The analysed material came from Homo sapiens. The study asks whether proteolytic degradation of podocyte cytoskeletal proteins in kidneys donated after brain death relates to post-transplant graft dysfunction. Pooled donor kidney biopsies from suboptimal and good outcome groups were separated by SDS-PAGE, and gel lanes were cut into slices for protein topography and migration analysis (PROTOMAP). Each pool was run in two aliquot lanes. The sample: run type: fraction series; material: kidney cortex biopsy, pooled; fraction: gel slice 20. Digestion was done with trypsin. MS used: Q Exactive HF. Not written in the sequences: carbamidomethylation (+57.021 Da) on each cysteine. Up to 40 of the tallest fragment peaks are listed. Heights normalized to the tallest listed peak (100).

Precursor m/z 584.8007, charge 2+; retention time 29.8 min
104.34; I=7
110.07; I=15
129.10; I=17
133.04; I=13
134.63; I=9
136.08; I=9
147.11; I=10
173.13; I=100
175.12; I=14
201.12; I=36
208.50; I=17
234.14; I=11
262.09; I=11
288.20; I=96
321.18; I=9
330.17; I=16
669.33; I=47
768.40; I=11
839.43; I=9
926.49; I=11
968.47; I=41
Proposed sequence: SIEAVHEDIR
Probability correct: 99%
Also possible: -
Theoretical neutral mass: 1167.5884 Da
Share of listed intensity explained: 76%
Residues whose order the peaks leave open: S1-I2, H6-D8
Assigned peaks:
y1: 175.12
y2: 288.20
y5: 669.33
y6: 768.40
y7: 839.43
y8: 968.47
b2: 201.12
b3: 330.17
a2: 173.13
Imm-H: 110.07